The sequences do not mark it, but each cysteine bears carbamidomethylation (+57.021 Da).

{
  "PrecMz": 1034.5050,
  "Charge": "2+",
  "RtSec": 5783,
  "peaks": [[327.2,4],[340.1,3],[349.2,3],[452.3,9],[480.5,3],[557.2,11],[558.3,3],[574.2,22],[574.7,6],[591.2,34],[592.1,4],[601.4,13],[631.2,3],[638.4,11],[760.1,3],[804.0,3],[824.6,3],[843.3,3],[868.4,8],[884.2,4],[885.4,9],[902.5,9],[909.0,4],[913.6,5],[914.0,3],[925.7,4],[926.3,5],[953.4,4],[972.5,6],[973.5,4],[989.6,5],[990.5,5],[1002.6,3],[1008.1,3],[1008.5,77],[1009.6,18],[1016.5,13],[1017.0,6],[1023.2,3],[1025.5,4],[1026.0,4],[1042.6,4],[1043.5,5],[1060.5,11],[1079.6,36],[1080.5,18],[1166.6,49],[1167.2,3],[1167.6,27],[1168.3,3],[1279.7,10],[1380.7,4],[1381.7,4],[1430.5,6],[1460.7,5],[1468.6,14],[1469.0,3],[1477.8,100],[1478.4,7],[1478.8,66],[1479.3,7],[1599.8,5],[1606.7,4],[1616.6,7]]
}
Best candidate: YANNQPTLSAPSWSVSAFK (confidence 99%)
Modified residues: none
Monoisotopic mass: 2067.0062 Da
Bond coverage: 10 of 18
Precursor neutral mass: 2066.995 Da
Peak identities: y14 = 1477.8 | y9 = 1008.5 | y11 = 1166.6 | y10 = 1079.6 | b5 = 591.2 | b5-NH3 = 574.2 | y10 iso1 = 1080.5 | y9 iso1 = 1009.6 | b10 = 1060.5 | y6 = 638.4 | y12 = 1279.7 | b8 = 902.5 | y4 = 452.3 | b8-NH3 = 885.4 | b9-NH3 = 972.5 | b15-NH3 = 1599.8 | b10-NH3 = 1043.5 | y14-NH3 = 1460.7 | y9-H2O = 990.5 | b9 = 989.6 | b10-H2O = 1042.6 | b9-NH3 iso1 = 973.5 | prec-H2O^2 = 1025.5 | b5 iso1 = 592.1 | y13 iso1 = 1381.7 | y13 = 1380.7 | b3 = 349.2 | y7 = 824.6

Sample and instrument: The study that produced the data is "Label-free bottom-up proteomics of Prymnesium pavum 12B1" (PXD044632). The sample was obtained from Prymnesium parvum. Conditions of this sample: strain: 12B1; material: lyophilized cell pellet; extract: tryptic peptides (urea/SDS lysate). Digestion of the proteins employed trypsin. Data were collected with CID fragmentation on Orbitrap Fusion. Fragment m/z values are accurate only to about 0.5.